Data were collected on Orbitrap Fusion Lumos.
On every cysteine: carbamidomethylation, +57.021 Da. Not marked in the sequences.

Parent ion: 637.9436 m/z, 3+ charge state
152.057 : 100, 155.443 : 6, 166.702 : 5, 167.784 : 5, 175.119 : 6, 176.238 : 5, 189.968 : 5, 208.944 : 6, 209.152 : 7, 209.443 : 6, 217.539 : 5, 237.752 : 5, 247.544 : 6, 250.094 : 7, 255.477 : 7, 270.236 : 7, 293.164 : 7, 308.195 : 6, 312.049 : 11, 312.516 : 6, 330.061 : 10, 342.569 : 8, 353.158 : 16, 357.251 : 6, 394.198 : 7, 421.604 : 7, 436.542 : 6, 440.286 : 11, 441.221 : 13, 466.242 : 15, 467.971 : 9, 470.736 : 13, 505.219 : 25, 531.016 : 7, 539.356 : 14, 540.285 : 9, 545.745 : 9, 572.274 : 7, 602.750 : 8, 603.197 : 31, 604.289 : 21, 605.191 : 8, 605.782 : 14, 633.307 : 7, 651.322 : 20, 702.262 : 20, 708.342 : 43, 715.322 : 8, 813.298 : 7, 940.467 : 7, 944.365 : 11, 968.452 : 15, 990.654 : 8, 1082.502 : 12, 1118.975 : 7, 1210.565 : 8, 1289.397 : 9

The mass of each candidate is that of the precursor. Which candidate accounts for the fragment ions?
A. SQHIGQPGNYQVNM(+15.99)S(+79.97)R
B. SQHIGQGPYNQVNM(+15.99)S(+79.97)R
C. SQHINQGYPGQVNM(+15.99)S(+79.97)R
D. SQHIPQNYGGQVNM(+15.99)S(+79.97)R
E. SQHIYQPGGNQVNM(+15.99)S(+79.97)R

B

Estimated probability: 99%
Fragment assignments:
| m/z | ion |
|---|---|
| 175.119 | y1 |
| 353.158 | b3 |
| 394.198 | b8-H2O^2 |
| 466.242 | b4 |
| 505.219 | y4-H3PO4 |
| 602.750 | y9^2 |
| 603.197 | y4 |
| 604.289 | y5-H3PO4 |
| 605.782 | b11^2 |
| 633.307 | b6-H2O |
| 651.322 | b6 |
| 702.262 | y5 |
| 708.342 | b7 |
| 813.298 | y6-NH3 |
| 940.467 | a9 |
| 944.365 | y7 |
| 968.452 | b9 |
| 1082.502 | b10 |
| 1210.565 | b11 |